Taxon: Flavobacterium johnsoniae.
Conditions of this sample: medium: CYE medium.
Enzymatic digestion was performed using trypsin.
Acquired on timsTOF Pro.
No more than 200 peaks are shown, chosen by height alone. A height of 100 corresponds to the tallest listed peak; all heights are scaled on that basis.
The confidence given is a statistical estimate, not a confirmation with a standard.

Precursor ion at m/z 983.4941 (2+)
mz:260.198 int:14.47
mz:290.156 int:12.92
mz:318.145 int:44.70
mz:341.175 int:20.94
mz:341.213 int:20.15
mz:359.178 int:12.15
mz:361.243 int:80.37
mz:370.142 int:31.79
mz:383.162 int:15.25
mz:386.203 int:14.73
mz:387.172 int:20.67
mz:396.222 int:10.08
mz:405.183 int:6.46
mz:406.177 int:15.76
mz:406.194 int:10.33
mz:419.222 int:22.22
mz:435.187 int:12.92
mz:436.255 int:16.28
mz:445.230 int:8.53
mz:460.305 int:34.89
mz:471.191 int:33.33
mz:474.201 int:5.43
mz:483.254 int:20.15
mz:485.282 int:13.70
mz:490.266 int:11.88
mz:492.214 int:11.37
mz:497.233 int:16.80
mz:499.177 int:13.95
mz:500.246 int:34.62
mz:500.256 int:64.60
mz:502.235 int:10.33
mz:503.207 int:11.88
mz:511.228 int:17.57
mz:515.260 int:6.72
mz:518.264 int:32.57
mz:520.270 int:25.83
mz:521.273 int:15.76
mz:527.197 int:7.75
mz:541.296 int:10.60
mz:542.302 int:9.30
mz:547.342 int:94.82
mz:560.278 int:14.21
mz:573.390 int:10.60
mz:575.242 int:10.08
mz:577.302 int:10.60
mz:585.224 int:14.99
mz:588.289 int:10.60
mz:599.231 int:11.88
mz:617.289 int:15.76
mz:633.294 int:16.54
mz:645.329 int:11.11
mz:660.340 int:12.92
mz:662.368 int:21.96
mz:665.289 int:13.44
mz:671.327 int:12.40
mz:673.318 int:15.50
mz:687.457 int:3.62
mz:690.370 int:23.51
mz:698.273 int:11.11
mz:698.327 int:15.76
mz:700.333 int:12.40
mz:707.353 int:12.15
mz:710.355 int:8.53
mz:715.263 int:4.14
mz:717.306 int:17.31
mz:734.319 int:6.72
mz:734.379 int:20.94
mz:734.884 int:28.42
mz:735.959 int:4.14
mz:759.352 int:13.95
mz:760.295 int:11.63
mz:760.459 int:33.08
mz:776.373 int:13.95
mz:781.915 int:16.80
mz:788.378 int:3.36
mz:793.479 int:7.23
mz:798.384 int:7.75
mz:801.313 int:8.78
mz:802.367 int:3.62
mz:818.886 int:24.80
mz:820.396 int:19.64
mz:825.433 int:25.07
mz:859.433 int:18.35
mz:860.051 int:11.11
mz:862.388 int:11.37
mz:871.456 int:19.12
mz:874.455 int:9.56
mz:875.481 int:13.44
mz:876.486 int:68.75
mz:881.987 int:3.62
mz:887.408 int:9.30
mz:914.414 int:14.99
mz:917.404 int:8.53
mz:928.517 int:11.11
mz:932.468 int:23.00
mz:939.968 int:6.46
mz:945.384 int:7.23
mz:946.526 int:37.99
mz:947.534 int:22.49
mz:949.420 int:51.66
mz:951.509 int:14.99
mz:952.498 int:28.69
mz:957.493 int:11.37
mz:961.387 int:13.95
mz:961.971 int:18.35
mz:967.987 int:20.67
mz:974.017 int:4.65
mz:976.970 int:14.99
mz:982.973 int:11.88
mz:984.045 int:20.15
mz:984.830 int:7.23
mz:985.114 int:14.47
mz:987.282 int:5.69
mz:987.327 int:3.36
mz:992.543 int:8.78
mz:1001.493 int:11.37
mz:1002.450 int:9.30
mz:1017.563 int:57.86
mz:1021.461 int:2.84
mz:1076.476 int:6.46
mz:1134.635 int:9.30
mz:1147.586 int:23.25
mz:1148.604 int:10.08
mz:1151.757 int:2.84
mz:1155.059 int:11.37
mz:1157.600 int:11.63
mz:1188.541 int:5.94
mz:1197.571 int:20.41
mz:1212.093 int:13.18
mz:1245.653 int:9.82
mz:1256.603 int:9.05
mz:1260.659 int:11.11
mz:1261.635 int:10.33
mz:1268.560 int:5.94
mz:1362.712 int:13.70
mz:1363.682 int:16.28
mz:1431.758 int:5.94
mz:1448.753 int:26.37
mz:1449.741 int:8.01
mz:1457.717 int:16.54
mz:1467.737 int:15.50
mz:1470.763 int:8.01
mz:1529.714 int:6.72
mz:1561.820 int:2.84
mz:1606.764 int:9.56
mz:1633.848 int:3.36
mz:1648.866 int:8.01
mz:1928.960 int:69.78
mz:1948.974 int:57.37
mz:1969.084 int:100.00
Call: GM[Oxidation]ISLSTNEAADNVSVTLK (0.99)
Elemental formula: C81H140N22O32S
Mass error: +0.6 ppm
Backbone bonds with an ion: 13 of 18
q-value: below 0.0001
Protein: Iron complex outermembrane recepter protein (SAMN05444388_11291, A0A1M5TY00)
Location: 31-49
Fragment annotation:
y2 260.198
a3 290.156
b3 318.145
y3 361.243
b4-H2O 387.172
b4 405.183
y4 460.305
a5 490.266
b5-H2O 500.256
b5 518.264
b6-CH4SO 541.296
y5 547.342
y7 760.459
b8-H2O 802.367
b8 820.396
y8 875.481
y9-H2O 928.517
y9 946.526
y9 13C 947.534
b9 949.420
b10-H2O 1002.450
y10 1017.563
b12-H2O 1188.541
y12 1260.659
y15 1561.820
y16 1648.866